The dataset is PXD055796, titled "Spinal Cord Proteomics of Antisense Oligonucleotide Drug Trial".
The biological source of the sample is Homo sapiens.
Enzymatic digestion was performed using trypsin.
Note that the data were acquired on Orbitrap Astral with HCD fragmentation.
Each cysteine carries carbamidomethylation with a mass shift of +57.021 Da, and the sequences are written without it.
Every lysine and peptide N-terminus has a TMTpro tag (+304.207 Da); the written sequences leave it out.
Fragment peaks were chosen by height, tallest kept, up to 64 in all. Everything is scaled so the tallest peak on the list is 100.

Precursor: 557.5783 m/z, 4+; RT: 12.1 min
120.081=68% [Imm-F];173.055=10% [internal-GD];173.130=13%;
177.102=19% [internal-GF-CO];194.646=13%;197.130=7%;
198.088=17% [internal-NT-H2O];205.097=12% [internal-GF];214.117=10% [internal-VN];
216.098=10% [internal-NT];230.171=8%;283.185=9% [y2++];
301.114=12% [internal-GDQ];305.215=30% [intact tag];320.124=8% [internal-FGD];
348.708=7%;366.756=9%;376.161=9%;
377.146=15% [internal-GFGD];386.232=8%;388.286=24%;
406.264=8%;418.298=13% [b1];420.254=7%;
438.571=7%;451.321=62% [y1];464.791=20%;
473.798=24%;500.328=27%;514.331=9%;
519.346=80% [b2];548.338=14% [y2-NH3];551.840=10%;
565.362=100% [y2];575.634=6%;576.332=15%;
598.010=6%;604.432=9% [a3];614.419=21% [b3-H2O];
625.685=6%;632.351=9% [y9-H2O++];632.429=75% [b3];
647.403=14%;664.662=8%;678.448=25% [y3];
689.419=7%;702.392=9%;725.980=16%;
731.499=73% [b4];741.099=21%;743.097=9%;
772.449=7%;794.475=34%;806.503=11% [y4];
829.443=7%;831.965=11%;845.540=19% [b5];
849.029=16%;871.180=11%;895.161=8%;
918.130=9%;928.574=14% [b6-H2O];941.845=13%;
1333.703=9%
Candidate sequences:
#1 LTIVNTVGFGDQINK	0.99
Calculated mass: 2226.2869 Da; Precursor mass error: -1.3 ppm; Cleavages seen: 9 of 14; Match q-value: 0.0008; Protein's organism: Homo sapiens; Neutral mass: 2226.284 Da